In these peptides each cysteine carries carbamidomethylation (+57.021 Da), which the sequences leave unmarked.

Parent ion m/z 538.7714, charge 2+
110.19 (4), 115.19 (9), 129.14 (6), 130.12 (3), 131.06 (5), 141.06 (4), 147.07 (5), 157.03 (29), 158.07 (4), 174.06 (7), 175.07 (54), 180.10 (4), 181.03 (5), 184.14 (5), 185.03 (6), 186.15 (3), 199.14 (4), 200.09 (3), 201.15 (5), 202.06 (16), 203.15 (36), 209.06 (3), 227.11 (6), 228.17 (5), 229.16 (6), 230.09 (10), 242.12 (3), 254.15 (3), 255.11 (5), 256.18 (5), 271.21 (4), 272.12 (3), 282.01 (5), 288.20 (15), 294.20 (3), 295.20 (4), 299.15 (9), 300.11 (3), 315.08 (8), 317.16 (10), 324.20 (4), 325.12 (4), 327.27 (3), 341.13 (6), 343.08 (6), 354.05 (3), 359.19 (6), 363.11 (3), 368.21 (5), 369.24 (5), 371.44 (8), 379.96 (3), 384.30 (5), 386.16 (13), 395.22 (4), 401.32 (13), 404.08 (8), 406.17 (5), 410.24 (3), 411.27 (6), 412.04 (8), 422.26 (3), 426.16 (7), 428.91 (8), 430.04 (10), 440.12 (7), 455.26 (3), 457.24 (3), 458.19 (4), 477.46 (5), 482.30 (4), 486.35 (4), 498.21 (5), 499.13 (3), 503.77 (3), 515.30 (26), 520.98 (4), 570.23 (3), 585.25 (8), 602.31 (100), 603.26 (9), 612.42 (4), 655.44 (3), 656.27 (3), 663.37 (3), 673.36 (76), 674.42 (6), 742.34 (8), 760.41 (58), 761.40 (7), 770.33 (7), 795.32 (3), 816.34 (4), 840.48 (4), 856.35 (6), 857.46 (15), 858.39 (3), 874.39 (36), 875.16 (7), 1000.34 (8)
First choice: SDNSASNLLR
Confidence: 0.99
Modifications: none
Elemental formula: C42H73N15O18
Precursor error: +2.3 ppm
Cleavages seen: 7 of 9
Order not fixed by the main ion series: S1-D2, L9-R10
Annotated peaks:
157.03 → y1-18
175.07 → y1 or a2
185.03 → b2-18
203.15 → b2
288.20 → y2
299.15 → b3-18
317.16 → b3
386.16 → b4-18
401.32 → y3
404.08 → b4
428.91 → y8-18^2
457.24 → b5-18
458.19 → b5-17
515.30 → y4
585.25 → y5-17
602.31 → y5
603.26 → y5 isotope
655.44 → y6-18
673.36 → y6
674.42 → y6 isotope
760.41 → y7
761.40 → y7 isotope
857.46 → y8-17
858.39 → y8-17 isotope
874.39 → y8

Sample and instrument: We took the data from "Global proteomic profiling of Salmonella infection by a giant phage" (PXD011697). Organism(s): Salmonella phage SPN3US. Proteins were subjected to digestion with trypsin. Spectra from Orbitrap Fusion Lumos. MS2 resolution: low (0.5 m/z tolerance).